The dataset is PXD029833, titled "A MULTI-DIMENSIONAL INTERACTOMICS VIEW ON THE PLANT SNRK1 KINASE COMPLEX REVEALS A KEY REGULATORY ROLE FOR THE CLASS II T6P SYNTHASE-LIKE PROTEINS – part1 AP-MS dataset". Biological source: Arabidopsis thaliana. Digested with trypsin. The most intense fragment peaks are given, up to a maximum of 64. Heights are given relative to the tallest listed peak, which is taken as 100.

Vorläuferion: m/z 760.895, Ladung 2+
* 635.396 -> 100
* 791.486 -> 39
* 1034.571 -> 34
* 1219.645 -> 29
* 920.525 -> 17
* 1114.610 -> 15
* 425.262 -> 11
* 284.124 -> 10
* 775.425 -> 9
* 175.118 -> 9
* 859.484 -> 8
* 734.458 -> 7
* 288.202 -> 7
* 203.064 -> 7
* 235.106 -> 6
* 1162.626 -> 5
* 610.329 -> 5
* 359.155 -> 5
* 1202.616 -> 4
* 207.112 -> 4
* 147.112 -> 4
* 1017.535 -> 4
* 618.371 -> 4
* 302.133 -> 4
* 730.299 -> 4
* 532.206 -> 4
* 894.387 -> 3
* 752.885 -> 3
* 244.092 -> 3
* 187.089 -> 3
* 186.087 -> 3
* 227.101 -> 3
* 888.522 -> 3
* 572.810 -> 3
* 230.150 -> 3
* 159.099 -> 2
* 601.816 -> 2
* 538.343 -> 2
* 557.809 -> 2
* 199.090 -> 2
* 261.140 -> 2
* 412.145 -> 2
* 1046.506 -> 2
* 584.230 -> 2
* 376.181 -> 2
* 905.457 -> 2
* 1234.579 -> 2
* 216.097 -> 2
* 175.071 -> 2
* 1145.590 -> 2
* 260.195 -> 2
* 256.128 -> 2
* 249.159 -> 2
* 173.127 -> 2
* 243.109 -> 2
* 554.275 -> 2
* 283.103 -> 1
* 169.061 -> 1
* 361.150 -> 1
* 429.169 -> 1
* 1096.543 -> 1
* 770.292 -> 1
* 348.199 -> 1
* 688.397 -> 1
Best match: DSVGQNEGVPLHLR - 99%
Modified residues: none
Elemental formula: C64H105N21O22
Calculated mass: 1519.7743 Da
Intensity explained: 77%
Observed mass: 1519.775 Da
Stretches of unproven order: D1-S2
Labelled peaks: 175.071 (a2+), 175.118 (y1+), 186.087 (internal-GQ), 203.064 (b2+), 216.097 (internal-NE-CO), 243.109 (internal-QN), 244.092 (internal-NE), 284.124 (b3-H2O+), 288.202 (y2+), 302.133 (b3+), 348.199 (internal-PLH), 359.155 (b4+), 425.262 (y3+), 429.169 (internal-GQNE), 538.343 (y4+), 572.810 (y10-H2O++), 584.230 (b6-NH3+), 601.816 (y11-NH3++), 610.329 (y11++), 618.371 (y5-NH3+), 635.396 (y5+), 730.299 (b7+), 734.458 (y6+), 770.292 (b8-NH3+), 791.486 (y7+), 920.525 (y8+), 1017.535 (y9-NH3+), 1034.571 (y9+), 1145.590 (y10-NH3+), 1162.626 (y10+), 1202.616 (y11-NH3+), 1219.645 (y11+)